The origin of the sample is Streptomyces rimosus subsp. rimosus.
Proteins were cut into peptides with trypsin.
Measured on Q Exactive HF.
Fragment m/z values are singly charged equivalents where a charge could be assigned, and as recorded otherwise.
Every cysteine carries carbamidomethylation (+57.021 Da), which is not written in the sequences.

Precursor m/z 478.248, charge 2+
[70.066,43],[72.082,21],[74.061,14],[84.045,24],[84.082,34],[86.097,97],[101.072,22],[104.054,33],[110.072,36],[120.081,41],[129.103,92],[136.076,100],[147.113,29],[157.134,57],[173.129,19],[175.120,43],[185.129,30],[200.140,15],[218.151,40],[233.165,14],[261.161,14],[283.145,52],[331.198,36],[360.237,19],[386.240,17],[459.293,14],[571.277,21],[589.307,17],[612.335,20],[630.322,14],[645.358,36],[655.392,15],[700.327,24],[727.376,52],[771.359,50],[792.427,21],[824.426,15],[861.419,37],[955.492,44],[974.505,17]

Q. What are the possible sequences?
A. YFADKPSK, 0.99

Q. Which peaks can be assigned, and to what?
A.
136.076,immonium Y
129.103,y1-H2O
283.145,a2
955.492,p
70.066,immonium P
120.081,immonium F
331.198,y3
645.358,y6
84.082,immonium K-NH3
147.113,y1
792.427,y7
459.293,y4